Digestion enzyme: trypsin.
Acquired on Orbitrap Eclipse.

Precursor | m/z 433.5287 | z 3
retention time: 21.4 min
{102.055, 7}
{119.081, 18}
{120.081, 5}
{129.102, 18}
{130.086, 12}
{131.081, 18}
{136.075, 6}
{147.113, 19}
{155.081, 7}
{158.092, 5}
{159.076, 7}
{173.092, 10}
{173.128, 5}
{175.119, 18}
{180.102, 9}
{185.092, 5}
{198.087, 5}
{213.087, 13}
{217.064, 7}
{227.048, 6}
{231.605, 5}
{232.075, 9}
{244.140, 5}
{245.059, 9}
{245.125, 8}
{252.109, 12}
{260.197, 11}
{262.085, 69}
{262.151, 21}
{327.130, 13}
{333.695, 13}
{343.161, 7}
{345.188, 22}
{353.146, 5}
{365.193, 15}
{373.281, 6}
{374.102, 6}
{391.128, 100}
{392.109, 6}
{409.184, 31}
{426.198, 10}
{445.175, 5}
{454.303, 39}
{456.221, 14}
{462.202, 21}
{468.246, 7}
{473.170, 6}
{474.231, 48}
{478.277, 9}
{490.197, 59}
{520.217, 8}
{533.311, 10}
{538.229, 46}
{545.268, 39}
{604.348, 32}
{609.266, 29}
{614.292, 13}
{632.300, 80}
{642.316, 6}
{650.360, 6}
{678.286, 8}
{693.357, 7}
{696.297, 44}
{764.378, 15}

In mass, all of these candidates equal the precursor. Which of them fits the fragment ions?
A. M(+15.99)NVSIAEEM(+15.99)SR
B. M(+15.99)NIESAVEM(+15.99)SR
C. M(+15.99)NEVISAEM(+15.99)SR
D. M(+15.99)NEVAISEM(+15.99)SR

The peptide is M(+15.99)NEVISAEM(+15.99)SR (C). Match counts for b and y ions: 7 for A, 5 for B, 9 for C and 7 for D.

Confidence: near certain
Peak identities: b3 at 391.128; y6-CH4SO at 632.300; b2 at 262.085; b4 at 490.197; y4-CH4SO at 474.231; y4 at 538.229; y6 at 696.297; y5-CH4SO at 545.268; y3 at 409.184; y5 at 609.266; y3-CH4SO at 345.188; y2 at 262.151; a4 at 462.202; int(SA-CO) at 131.081; y1 at 175.119; b3-CH4SO at 327.130; b4-CH4SO at 426.198; b2-NH3 at 245.059; y4-H2O at 520.217; y6-H2O at 678.286; y2-NH3 at 245.125; int(SA) at 159.076; int(NEV) at 343.161; imm. E at 102.055; b3-NH3 at 374.102; b4-NH3 at 473.170; b2-CH4SO at 198.087; y1-NH3 at 158.092; y2-H2O at 244.140
Likely interfering peptide: TC(+57.02)AC(+57.02)LLK, charge 2, m/z 433.22; its peaks: y1 at 147.113; y2 at 260.197; y3 at 373.281; y4 at 533.311; y5 at 604.348; y6 at 764.378